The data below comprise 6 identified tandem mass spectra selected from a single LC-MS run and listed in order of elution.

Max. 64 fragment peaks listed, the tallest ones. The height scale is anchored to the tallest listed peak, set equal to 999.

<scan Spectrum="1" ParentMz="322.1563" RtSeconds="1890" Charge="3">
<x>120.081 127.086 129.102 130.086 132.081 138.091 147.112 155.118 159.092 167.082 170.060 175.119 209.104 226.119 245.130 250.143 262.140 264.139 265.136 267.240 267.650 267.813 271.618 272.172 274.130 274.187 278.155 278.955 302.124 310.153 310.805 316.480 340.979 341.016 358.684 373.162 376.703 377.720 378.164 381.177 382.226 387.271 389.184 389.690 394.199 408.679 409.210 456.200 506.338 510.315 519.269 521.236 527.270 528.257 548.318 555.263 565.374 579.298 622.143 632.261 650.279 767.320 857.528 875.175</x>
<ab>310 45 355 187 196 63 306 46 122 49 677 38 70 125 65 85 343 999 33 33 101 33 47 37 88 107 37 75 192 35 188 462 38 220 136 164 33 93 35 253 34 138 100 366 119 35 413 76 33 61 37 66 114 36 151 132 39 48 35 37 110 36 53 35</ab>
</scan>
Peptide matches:
- WKEDQMK 99%
Molecular formula: C42H65N11O13S | Matched intensity: 27% | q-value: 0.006 | From protein: Clathrin light chain (clc1, Q9USP6) | Protein's organism: Schizosaccharomyces pombe | Precursor neutral mass: 963.447 Da
Annotation:
* 147.11 = y1
* 278.16 = y2
* 521.24 = y4
* 650.28 = y5
* 389.69 = y6^2
* 129.10 = y1-18
* 130.09 = y1-17
* 389.18 = y3-17
* 381.18 = y6-17^2
* 271.62 = b4-17^2
* 316.48 = precursor-17^3
* 159.09 = imm(W)

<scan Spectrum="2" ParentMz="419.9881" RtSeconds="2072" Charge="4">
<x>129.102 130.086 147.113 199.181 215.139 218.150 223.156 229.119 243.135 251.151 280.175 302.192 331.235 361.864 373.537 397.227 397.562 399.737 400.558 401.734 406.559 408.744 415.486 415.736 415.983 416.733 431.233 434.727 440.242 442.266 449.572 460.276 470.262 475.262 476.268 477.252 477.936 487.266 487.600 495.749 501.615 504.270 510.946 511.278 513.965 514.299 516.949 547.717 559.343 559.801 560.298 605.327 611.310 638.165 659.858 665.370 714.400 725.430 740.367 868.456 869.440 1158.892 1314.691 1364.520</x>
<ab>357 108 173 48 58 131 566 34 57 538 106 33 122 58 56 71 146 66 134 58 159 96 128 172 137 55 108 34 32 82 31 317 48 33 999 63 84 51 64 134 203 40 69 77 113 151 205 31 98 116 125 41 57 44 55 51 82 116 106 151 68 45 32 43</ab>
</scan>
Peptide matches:
- HIPVREEEKVELAK 99%
Molecular formula: C74H125N21O23 | Matched intensity: 74% | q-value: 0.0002 | From protein: Pre-mRNA-splicing factor brr2 (brr2, Q9UT24) | Protein's organism: Schizosaccharomyces pombe | Precursor neutral mass: 1675.923 Da
Annotation:
* 147.11 = y1
* 218.15 = y2
* 331.24 = y3
* 460.28 = y4
* 559.34 = y5
* 280.18 = y5^2
* 408.74 = y7^2
* 665.37 = y11^2
* 476.27 = y12^3
* 513.97 = y13^3
* 251.15 = b2
* 302.19 = b5^2
* 431.23 = b7^2
* 495.75 = b8^2
* 559.80 = b9^2
* 373.54 = b9^3
* 406.56 = b10^3
* 449.57 = b11^3
* 487.27 = b12^3
* 510.95 = b13^3
* 129.10 = y1-18
* 130.09 = y1-17
* 442.27 = y4-18
* 399.74 = y7-18^2
* 714.40 = b6-18
* 223.16 = a2
* 415.49 = precursor-18^4
* 415.74 = precursor-17^4
* 215.14 = internal EL-28
* 229.12 = internal VE
* 243.14 = internal EL
* 611.31 = internal PVREE
* 415.98 = precursor-17^4 13C
* 487.60 = b12^3 13C
* 511.28 = b13^3 13C
* 514.30 = y13^3 13C
* 560.30 = b9^2 13C

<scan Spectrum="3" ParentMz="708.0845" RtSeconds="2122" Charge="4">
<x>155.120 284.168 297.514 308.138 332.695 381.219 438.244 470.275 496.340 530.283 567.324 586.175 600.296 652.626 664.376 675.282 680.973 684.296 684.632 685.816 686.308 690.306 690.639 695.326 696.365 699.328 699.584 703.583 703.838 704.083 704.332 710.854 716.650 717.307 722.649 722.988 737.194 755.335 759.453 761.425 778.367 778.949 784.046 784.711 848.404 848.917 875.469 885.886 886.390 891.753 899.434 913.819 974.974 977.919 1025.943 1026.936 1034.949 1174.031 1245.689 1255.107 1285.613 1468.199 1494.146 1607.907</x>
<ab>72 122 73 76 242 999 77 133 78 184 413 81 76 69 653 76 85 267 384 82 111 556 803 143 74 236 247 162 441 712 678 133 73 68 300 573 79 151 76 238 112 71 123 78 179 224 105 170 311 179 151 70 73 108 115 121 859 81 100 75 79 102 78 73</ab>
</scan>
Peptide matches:
- ASSSFHESSLTSSTHSHPSNPPPPPTR 90%
Molecular formula: C120H181N37O43 | Matched intensity: 68% | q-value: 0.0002 | From protein: RNA-binding protein rsd1 (rsd1, O13845) | Protein's organism: Schizosaccharomyces pombe | Precursor neutral mass: 2828.309 Da
Annotation:
* 470.28 = y4
* 567.32 = y5
* 284.17 = y5^2
* 664.38 = y6
* 332.70 = y6^2
* 761.43 = y7
* 381.22 = y7^2
* 875.47 = y8
* 438.24 = y8^2
* 530.28 = y10^2
* 710.85 = y13^2
* 848.40 = y16^2
* 784.05 = y22^3
* 885.89 = b17^2
* 977.92 = b19^2
* 1034.95 = b20^2
* 690.31 = b20^3
* 722.65 = b21^3
* 1025.94 = b20-18^2
* 703.58 = precursor-18^4
* 703.84 = precursor-17^4
* 690.64 = b20^3 13C
* 704.08 = precursor-17^4 13C
* 704.33 = precursor-17^4 13C2
* 722.99 = b21^3 13C
* 886.39 = b17^2 13C

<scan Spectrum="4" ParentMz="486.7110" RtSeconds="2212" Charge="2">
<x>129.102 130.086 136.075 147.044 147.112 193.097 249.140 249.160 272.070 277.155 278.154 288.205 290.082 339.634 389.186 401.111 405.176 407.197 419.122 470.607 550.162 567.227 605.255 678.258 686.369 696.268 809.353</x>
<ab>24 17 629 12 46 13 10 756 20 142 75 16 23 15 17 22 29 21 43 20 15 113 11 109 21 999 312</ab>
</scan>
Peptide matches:
- YIEC(cam)EMK 99%
Molecular formula: C41H65N9O14S2 | Matched intensity: 97% | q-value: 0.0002 | From protein: Pre-mRNA-splicing factor cwf4 (cwf4, P87312) | Protein's organism: Schizosaccharomyces pombe | Precursor neutral mass: 971.407 Da
Annotation:
* 147.11 = y1
* 278.15 = y2
* 407.20 = y3
* 567.23 = y4
* 696.27 = y5
* 809.35 = y6
* 405.18 = y6^2
* 277.16 = b2
* 129.10 = y1-18
* 130.09 = y1-17
* 389.19 = y3-18
* 678.26 = y5-18
* 339.63 = y5-18^2
* 249.16 = a2
* 272.07 = internal EC(cam)-18
* 290.08 = internal EC(cam)
* 401.11 = internal EC(cam)E-18
* 419.12 = internal EC(cam)E
* 550.16 = internal EC(cam)EM
* 136.08 = imm(Y)

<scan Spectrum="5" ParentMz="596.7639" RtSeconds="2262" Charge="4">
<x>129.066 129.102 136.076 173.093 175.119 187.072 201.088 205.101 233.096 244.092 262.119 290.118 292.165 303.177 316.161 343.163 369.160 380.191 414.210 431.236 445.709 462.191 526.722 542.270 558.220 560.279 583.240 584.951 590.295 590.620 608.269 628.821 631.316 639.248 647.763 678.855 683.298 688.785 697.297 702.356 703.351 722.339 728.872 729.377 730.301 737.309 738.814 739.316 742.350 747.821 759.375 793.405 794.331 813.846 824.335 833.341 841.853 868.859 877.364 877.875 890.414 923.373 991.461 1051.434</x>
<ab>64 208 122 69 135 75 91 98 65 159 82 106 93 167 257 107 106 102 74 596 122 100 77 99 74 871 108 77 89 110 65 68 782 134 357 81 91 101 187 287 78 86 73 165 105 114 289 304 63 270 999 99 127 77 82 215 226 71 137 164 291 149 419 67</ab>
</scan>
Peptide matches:
- YKDSNEGEQNEVTMGAAEQQR 99%
Molecular formula: C95H150N30O40S | Matched intensity: 84% | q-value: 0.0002 | From protein: Pre-mRNA-splicing factor ATP-dependent RNA helicase-like protein cdc28 (cdc28, Q10752) | Protein's organism: Schizosaccharomyces pombe | Precursor neutral mass: 2383.026 Da
Annotation:
* 175.12 = y1
* 303.18 = y2
* 431.24 = y3
* 560.28 = y4
* 631.32 = y5
* 316.16 = y5^2
* 702.36 = y6
* 759.38 = y7
* 380.19 = y7^2
* 890.41 = y8
* 445.71 = y8^2
* 991.46 = y9
* 292.17 = b2
* 608.27 = b5
* 737.31 = b6
* 369.16 = b6^2
* 794.33 = b7
* 923.37 = b8
* 462.19 = b8^2
* 1051.43 = b9
* 583.24 = b10^2
* 647.76 = b11^2
* 697.30 = b12^2
* 747.82 = b13^2
* 841.85 = b15^2
* 877.36 = b16^2
* 414.21 = y3-17
* 542.27 = y4-18
* 343.16 = y6-17^2
* 742.35 = y7-17
* 722.34 = y13-18^2
* 639.25 = b11-17^2
* 688.79 = b12-17^2
* 738.81 = b13-18^2
* 833.34 = b15-17^2
* 868.86 = b16-17^2
* 129.07 = internal GA
* 173.09 = internal AE-28
* 187.07 = internal EG
* 201.09 = internal AE
* 205.10 = internal TM-28
* 233.10 = internal TM
* 244.09 = internal NE
* 290.12 = internal TMG
* 136.08 = imm(Y)
* 739.32 = b13-18^2 13C

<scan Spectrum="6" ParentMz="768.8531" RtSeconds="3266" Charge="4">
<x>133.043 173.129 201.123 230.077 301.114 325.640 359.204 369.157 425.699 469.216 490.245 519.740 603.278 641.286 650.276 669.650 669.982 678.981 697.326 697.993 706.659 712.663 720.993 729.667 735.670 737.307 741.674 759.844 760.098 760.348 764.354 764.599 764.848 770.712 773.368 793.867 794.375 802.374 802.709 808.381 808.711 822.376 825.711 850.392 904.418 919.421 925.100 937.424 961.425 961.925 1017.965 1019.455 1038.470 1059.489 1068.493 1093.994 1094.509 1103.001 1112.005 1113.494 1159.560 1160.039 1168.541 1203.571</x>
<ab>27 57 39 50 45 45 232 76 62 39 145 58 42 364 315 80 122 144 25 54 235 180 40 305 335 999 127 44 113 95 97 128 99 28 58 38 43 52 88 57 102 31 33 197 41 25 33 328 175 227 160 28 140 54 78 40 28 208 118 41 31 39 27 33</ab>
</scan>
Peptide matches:
- DNAWHEMARPQIHGYDLTSISC(cam)MPSR 90%
Molecular formula: C130H198N40O41S3 | Matched intensity: 73% | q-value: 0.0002 | From protein: Elongator complex protein 2 (elp2, O94533) | Protein's organism: Schizosaccharomyces pombe | Precursor neutral mass: 3071.383 Da
Annotation:
* 359.20 = y3
* 490.25 = y4
* 650.28 = y5
* 325.64 = y5^2
* 737.31 = y6
* 369.16 = y6^2
* 850.39 = y7
* 425.70 = y7^2
* 937.42 = y8
* 469.22 = y8^2
* 1038.47 = y9
* 519.74 = y9^2
* 230.08 = b2
* 301.11 = b3
* 793.87 = b13^2
* 822.38 = b14^2
* 961.43 = b16^2
* 641.29 = b16^3
* 1017.97 = b17^2
* 678.98 = b17^3
* 1068.49 = b18^2
* 712.66 = b18^3
* 1112.01 = b19^2
* 741.67 = b19^3
* 1168.54 = b20^2
* 808.38 = b21^3
* 919.42 = y8-18
* 1059.49 = b18-18^2
* 1103.00 = b19-18^2
* 1160.04 = b20-17^2
* 764.35 = precursor-18^4
* 764.60 = precursor-17^4
* 173.13 = internal SI-28
* 201.12 = internal SI
* 133.04 = imm(C(cam))
* 764.85 = precursor-17^4 13C
* 794.38 = b13^2 13C
* 808.71 = b21^3 13C
* 961.93 = b16^2 13C

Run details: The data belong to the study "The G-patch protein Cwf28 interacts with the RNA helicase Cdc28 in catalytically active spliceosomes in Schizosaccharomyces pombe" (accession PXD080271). Species sampled: Schizosaccharomyces pombe. The sample: strain: h- cwf28-TAP::KanMX4; genotype: Cwf28 C-terminally TAP-tagged; material: tandem affinity purification eluate from cells; treatment: bait: Cwf28-TAP; medium: YE + 5S, 32 °C; extract: tandem affinity purification, tryptic digest. Peptides were produced with trypsin as the protease. These are HCD spectra acquired on LTQ Orbitrap Elite.